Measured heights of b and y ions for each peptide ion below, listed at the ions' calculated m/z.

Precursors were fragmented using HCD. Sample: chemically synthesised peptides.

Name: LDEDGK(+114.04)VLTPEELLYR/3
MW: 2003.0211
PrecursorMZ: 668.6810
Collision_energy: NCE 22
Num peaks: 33
175.1190 2 y1
229.1183 17 b2
338.1823 5 y2
358.1609 6 b3
436.2114 2 b7 2+
451.2664 6 y3
460.2478 100 y7 2+
473.1878 4 b4
492.7535 7 b8 2+
510.7717 23 y8 2+
530.2093 1 b5
543.2773 24 b9 2+
564.3504 4 y4
567.3137 3 y9 2+
616.8479 2 y10 2+
656.3250 2 b11 2+
693.3930 8 y5
720.8463 1 b12 2+
737.9169 2 y11 2+
766.4276 8 y12 2+
772.3472 5 b6
777.3883 1 b13 2+
822.4356 5 y6
823.9410 9 y13 2+
871.4156 12 b7
888.4623 20 y14 2+
919.4883 70 y7
945.9758 13 y15 2+
984.4996 13 b8
1020.5360 16 y8
1085.5474 27 b9
1133.6201 5 y9
1232.6885 2 y10

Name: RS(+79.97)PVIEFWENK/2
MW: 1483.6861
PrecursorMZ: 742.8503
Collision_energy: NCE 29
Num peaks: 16
147.1128 22 y1
261.1557 68 y2
324.1068 100 b2
390.1983 24 y3
520.2279 15 b4
576.2776 26 y4
633.3120 37 b5
723.3461 26 y5
762.3546 37 b6
852.3887 21 y6
909.4230 40 b7
965.4727 11 y7
1095.5023 28 b8
1161.5939 62 y9
1224.5449 37 b9
1338.5878 15 b10

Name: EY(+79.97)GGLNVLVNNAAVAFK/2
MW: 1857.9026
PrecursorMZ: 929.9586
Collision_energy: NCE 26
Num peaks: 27
147.1128 7 y1
294.1812 11 y2
365.2183 33 y3
373.0795 11 b2
430.1010 4 b3
464.2867 11 y4
487.1225 5 b4
535.3239 10 y5
600.2065 9 b5
606.3610 5 y6
714.2495 9 b6
720.4039 11 y7
743.9225 1 y15 2+
813.3179 23 b7
834.4468 64 y8
926.4019 12 b8
933.5153 68 y9
1025.4703 8 b9
1046.5994 100 y10
1145.6677 26 y11
1259.7107 33 y12
1372.7947 3 y13
1395.6304 2 b13
1429.8162 5 y14
1486.8376 8 y15
1494.6989 4 b14
1565.7360 1 b15

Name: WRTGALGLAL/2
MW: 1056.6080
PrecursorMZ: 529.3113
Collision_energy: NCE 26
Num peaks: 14
132.1019 27 y1
203.1390 57 y2
316.2231 3 y3
343.1877 4 b2
371.7034 9 b7 2+
373.2445 2 y4
428.2454 34 b8 2+
463.7640 18 b9 2+
572.2939 5 b5
685.3780 14 b6
715.4349 2 y8
742.3995 57 b7
855.4835 100 b8
926.5207 42 b9

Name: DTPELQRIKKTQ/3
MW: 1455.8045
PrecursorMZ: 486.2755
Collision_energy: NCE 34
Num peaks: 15
147.0764 10 y1
217.0819 15 b2
248.1241 14 y2
376.2191 8 y3
387.2532 2 y6 2+
451.2825 5 y7 2+
504.3140 3 y4
507.8246 26 y8 2+
572.3458 36 y9 2+
617.3981 1 y5
620.8723 100 y10 2+
773.4992 1 y6
901.5578 2 y7
1014.6418 3 y8
1143.6844 2 y9

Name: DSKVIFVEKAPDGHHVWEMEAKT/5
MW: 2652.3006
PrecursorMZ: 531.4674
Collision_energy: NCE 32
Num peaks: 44
120.0655 22 y1
203.0663 6 b2
215.6185 6 b4 2+
248.1605 39 y2
290.1440 10 y5 2+
319.1976 43 y3
331.1612 21 b3
345.6947 1 b6 2+
395.2289 1 b7 2+
430.2296 100 b4
442.2083 4 y11 3+
448.2402 44 y4
497.2391 1 y8 2+
508.5999 1 b14 3+
512.9015 1 y13 3+
543.3137 38 b5
554.2863 32 b15 3+
559.3162 13 b10 2+
565.7686 4 y9 2+
579.2807 35 y5
587.3090 19 b16 3+
607.8426 1 b11 2+
622.2931 2 y16 3+
649.3355 11 b17 3+
655.3159 4 y17 3+
662.8088 3 y11 2+
665.3561 6 b12 2+
692.3497 19 b18 3+
704.3387 4 y18 3+
708.3232 6 y6
762.3963 14 b14 2+
768.8486 6 y13 2+
789.4505 5 b7
804.3672 4 y14 2+
830.9257 4 b15 2+
868.4147 2 y15 2+
880.4600 3 b16 2+
894.4026 3 y7
918.4931 4 b8
932.9360 2 y16 2+
973.4996 2 b17 2+
982.4702 2 y17 2+
993.4710 2 y8
1130.5299 1 y9